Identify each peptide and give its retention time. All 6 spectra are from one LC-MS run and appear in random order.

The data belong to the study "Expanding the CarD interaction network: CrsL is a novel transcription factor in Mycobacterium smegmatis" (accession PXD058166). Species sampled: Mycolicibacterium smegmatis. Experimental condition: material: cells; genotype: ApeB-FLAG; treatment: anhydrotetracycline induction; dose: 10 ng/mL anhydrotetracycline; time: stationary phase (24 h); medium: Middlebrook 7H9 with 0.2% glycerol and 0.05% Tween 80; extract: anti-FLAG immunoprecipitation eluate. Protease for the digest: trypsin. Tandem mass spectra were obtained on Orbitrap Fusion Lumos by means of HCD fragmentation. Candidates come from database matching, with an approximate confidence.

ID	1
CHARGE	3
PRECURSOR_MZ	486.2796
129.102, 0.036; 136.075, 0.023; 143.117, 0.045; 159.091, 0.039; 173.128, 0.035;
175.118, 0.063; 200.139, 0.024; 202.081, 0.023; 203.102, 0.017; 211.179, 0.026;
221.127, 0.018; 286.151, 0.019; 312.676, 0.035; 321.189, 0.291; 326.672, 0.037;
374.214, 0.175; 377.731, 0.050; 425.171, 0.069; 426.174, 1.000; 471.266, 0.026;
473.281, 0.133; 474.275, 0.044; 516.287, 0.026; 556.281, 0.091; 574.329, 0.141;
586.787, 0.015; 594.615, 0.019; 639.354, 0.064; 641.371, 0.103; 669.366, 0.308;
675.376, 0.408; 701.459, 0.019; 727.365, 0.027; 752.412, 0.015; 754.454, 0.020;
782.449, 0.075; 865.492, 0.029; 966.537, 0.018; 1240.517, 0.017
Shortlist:
1. GIDRNIITTVAQR (99%)
Ions assigned:
  143.117 a2+
  175.118 y1+
  203.102 int(TT)
  286.151 y2-NH3+
  326.672 b6-NH3++
  374.214 y3+
  473.281 y4+
  556.281 b5+
  574.329 y5+
  641.371 a6+
  669.366 b6+
  675.376 y6+
  754.454 a7+
  782.449 b7+
  865.492 b8-H2O+
  966.537 b9-H2O+
Eluted at 31.7 min

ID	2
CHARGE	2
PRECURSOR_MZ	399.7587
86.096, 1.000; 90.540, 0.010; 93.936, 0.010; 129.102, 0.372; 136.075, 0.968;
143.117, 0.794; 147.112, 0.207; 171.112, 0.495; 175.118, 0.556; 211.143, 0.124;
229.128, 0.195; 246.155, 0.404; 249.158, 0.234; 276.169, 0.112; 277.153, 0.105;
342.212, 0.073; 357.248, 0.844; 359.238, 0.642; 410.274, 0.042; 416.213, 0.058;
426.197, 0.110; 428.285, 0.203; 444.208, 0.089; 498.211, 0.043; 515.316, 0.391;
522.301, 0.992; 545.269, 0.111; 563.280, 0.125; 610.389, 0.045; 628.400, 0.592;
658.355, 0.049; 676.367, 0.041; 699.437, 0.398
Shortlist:
1. VALSAPLK (99%)
Ions assigned:
  86.096 immonium L/I
  129.102 y1-H2O+
  143.117 a2+
  147.112 y1+
  171.112 b2+
  211.143 int(PL)
  249.158 y5-H2O++
  357.248 y3+
  410.274 y4-H2O+
  428.285 y4+
  515.316 y5+
  610.389 y6-H2O+
  628.400 y6+
  699.437 y7+
Further peaks fit a co-eluting peptide: FKGETIYLAR/3 at m/z 399.89, with y1+ 175.118, y2+ 246.155, b2+ 276.169, y3+ 359.238, y4+ 522.301, b5+ 563.280, b6+ 676.367
Eluted at 26.4 min

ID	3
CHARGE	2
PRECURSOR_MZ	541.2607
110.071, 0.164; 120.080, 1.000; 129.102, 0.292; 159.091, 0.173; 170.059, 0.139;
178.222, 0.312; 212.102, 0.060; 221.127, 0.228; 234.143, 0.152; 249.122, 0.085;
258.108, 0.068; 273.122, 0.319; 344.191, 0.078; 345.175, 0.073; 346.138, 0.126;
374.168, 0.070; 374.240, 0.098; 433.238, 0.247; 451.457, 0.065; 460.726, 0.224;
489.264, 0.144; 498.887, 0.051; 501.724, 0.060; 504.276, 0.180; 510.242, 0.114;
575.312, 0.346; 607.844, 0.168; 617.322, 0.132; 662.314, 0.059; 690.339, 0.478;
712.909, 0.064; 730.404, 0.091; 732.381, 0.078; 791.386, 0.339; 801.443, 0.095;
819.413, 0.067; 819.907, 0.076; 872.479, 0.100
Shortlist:
1. [+42.0106]-TFTDAAAQSK (99%)
Ions assigned:
  120.080 immonium F
  129.102 y1-H2O+
  221.127 int(FT-CO)
  234.143 y2+
  249.122 int(FT)
  258.108 int(DAA)
  273.122 b2-H2O+
  344.191 y3-H2O+
  345.175 y3-NH3+
  374.168 b3-H2O+
  433.238 y4+
  460.726 y9-H2O++
  504.276 y5+
  575.312 y6+
  690.339 y7+
  791.386 y8+
Further peaks fit a co-eluting peptide: MGHAGAIISGGKGTADEKFAALQDAGVK/5 at m/z 540.88, with y4+ 374.240, y5+ 489.264, y6+ 617.322, y7+ 730.404, y8+ 801.443, y9+ 872.479
Eluted at 30.3 min

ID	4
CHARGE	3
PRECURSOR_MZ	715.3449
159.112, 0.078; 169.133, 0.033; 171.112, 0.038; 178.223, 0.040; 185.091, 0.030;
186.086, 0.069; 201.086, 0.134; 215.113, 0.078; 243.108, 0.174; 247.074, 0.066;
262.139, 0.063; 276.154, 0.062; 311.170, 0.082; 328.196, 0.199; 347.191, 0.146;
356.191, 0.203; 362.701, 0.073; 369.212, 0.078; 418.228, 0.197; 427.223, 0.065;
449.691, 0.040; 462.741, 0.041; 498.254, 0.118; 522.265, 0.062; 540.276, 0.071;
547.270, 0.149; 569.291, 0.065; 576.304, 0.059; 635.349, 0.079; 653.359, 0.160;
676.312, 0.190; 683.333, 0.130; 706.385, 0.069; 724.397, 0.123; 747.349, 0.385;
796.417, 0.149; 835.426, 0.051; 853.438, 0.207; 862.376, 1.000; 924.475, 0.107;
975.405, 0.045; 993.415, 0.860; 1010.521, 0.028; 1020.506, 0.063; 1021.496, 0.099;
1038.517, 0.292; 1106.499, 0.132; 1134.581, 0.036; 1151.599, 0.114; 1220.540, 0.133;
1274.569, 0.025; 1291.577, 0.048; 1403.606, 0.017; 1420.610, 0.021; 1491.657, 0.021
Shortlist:
1. LGGGAPSLAEANLMDAEEAAEK (99%)
Ions assigned:
  171.112 b2+
  185.091 int(PS)
  186.086 int(AN)
  201.086 int(AE)
  243.108 int(GGGA)
  247.074 int(MD)
  276.154 y2+
  328.196 a5+
  347.191 y3+
  356.191 b5+
  369.212 int(APSL)
  418.228 y4+
  498.254 int(PSLAE)
  522.265 b7-H2O+
  540.276 b7+
  547.270 y5+
  569.291 int(PSLAEA)
  635.349 b8-H2O+
  653.359 b8+
  676.312 y6+
  706.385 b9-H2O+
  724.397 b9+
  747.349 y7+
  835.426 b10-H2O+
  853.438 b10+
  862.376 y8+
  924.475 b11+
  975.405 y9-H2O+
  993.415 y9+
  1010.521 a12+
  1020.506 b12-H2O+
  1021.496 b12-NH3+
  1038.517 b12+
  1106.499 y10+
  1134.581 b13-NH3+
  1151.599 b13+
  1220.540 y11+
  1291.577 y12+
  1403.606 y13-NH3+
  1420.610 y13+
  1491.657 y14+
Eluted at 50.0 min

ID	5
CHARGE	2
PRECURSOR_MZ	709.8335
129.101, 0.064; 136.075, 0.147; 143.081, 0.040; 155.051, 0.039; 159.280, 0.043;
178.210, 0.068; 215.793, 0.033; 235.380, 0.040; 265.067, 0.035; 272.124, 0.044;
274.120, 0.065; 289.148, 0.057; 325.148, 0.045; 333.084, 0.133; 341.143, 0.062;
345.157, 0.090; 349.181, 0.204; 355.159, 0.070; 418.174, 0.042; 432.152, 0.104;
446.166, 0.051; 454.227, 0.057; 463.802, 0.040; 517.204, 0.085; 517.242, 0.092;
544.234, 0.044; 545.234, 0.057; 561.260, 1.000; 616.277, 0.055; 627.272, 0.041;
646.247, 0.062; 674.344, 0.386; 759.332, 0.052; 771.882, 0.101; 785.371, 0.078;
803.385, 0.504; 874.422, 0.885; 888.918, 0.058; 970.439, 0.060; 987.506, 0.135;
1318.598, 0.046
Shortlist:
1. VGDC[+57.0215]LAEIPDSSR (99%)
Ions assigned:
  129.101 a2+
  272.124 b3+
  274.120 int(C[+57.0215]L)
  333.084 int(GDC[+57.0215])
  345.157 int(C[+57.0215]LA)
  349.181 y3+
  432.152 b4+
  446.166 int(GDC[+57.0215]L)
  517.242 a5+
  544.234 y5-NH3+
  545.234 b5+
  561.260 y5+
  616.277 b6+
  674.344 y6+
  785.371 y7-H2O+
  803.385 y7+
  874.422 y8+
  987.506 y9+
Eluted at 33.3 min

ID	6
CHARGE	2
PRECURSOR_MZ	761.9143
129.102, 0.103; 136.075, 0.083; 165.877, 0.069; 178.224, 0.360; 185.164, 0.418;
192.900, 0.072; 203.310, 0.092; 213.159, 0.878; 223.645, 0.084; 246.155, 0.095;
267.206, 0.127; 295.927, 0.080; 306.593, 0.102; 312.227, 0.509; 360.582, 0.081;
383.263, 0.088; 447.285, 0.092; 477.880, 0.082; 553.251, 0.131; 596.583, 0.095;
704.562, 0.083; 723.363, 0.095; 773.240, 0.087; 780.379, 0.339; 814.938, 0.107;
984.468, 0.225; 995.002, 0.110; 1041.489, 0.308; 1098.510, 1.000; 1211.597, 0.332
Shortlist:
1. VLVIGGGFGGLFC[+57.0215]AR (99%)
Ions assigned:
  185.164 a2+
  213.159 b2+
  246.155 y2+
  312.227 b3+
  383.263 int(LVIG)
  553.251 y4+
  723.363 y6+
  780.379 y7+
  984.468 y9+
  1041.489 y10+
  1098.510 y11+
  1211.597 y12+
Eluted at 64.7 min